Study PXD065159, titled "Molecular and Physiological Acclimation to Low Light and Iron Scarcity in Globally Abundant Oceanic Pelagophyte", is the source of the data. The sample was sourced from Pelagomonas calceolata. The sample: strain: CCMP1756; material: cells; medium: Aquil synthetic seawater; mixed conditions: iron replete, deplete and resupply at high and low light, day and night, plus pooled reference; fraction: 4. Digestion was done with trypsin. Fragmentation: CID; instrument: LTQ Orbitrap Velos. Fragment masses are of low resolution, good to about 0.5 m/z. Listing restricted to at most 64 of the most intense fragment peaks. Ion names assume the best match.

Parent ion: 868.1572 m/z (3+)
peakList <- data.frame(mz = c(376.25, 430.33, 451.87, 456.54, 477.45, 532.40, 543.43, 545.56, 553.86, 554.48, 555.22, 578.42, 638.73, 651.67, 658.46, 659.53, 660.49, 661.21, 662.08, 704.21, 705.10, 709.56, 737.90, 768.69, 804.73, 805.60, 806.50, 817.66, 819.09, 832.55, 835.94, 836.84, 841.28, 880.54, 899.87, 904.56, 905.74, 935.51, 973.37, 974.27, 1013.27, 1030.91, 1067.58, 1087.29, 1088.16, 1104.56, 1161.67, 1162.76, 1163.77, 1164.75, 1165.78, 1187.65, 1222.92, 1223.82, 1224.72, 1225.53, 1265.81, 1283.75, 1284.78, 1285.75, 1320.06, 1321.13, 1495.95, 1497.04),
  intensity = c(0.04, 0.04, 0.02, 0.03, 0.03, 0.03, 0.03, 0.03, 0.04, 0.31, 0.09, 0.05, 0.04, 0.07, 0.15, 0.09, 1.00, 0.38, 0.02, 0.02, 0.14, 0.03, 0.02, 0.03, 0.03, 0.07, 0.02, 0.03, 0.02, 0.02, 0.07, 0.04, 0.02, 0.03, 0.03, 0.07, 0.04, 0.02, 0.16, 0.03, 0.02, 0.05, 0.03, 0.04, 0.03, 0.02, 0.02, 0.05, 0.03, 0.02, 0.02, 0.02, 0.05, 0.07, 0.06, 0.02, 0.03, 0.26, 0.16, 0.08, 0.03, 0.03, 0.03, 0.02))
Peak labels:
y1: 376.25
b2: 430.33
y2: 477.45
b3: 543.43
y6 2+: 554.48
y3: 578.42
b4: 658.46
y8 2+: 660.49
y10 2+: 768.69
b5: 805.60
b5 iso1: 806.50
b6: 904.56
b6 iso1: 905.74
y13 2+: 973.37
b14 2+: 1013.27
b7: 1067.58
y15 2+: 1087.29
y7: 1222.92
b9: 1283.75
b9 iso1: 1284.78
b11: 1495.95
b11 iso1: 1497.04
Best match: (tmt)-TVIDFVYTDPDTAK(tmt)TTK(tmt)
How sure: confident, 99%
Other candidates: none
Chemical formula: C110[13C]12H195N22[15N]3O36; Calculated monoisotopic mass: 2601.4510 Da; Bonds covered: 12 of 16; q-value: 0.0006; Precursor neutral mass: 2601.450 Da